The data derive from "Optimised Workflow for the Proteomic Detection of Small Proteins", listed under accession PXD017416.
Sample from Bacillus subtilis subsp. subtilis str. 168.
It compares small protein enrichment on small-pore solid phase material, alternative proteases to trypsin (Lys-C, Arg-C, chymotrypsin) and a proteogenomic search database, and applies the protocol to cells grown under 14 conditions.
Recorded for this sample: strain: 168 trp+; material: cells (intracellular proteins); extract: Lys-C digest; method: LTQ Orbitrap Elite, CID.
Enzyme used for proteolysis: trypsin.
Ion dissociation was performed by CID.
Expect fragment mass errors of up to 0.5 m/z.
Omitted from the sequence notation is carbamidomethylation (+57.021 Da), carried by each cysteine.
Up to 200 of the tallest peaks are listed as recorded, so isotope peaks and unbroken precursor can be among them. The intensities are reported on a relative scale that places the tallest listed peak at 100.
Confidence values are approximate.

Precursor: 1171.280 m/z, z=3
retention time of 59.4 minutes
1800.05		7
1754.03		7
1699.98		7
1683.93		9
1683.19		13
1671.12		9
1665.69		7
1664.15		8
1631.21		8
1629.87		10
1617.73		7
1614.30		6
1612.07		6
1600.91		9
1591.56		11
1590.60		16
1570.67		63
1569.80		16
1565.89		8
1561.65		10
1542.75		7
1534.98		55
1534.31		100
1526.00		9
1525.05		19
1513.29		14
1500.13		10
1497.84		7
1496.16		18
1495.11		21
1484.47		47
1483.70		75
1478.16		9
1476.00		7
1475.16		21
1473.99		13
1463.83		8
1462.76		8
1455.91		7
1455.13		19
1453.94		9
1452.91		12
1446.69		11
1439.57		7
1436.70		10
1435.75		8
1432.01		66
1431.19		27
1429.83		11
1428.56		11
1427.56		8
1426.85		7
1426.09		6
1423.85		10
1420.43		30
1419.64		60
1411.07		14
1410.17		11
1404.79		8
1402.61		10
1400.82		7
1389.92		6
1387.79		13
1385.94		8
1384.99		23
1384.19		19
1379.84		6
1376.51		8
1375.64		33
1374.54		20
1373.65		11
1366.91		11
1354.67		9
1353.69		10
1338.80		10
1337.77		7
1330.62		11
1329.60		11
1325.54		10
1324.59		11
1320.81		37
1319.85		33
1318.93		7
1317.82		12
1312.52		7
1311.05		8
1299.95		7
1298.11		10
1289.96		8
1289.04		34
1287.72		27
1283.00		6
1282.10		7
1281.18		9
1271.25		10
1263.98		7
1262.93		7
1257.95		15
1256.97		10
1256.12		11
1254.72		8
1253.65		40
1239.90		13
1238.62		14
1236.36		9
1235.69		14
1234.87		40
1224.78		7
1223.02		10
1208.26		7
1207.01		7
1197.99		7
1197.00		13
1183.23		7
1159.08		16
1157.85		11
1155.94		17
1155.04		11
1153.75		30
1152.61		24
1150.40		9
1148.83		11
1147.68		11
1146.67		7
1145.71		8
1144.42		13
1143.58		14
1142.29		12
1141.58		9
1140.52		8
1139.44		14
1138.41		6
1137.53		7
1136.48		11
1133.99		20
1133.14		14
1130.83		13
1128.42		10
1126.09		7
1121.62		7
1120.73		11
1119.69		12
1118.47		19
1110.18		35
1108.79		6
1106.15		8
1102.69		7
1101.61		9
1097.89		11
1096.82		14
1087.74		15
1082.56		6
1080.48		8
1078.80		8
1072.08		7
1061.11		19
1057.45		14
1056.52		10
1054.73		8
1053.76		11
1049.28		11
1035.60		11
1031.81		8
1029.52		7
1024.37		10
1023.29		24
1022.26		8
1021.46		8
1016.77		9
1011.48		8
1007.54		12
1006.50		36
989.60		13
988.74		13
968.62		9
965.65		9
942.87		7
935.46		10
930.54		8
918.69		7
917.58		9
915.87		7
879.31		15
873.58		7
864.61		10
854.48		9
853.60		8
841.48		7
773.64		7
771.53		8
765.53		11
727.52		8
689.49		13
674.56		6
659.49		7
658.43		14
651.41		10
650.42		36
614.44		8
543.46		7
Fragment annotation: [(650.42, "y5+"), (765.53, "y6+ +D"), (864.61, "y7+ +V"), (935.46, "y8+ +A"), (1006.50, "y9+ +A"), (1106.15, "y21++"), (1141.58, "y22++ +A"), (1234.87, "y24++ +GE"), (1319.85, "y26++ +GI"), (1384.19, "y27++ +Q[+0.9840]"), (1419.64, "y28++ +A"), (1483.70, "y30++ +GA"), (1534.31, "y31++ +T"), (1110.18, "y33+++ +FI"), (1699.98, "y34++ +A"), (674.56, "b7+"), (1400.82, "b15+"), (1253.65, "b26++"), (1289.04, "b27++ +A"), (1374.54, "b29++ +AV"), (1432.01, "b30++ +D"), (1513.29, "b31++ +Y"), (1570.67, "b32++ +N"), (1101.61, "b12+ or y10-H2O+"), (651.41, "y5+ isotope"), (1007.54, "y9+ isotope")]
Ranking:
  IAFITGAAQ[+0.9840]GIGEAVARTLASQGAHIAAVDYNPEK (70%)
  IAFITGAAQGIGEAVARTLASQ[+0.9840]GAHIAAVDYNPEK (15%)
From protein: 2,3-dihydro-2,3-dihydroxybenzoate dehydrogenase (dhbA, P39071); Protein positions: 10-44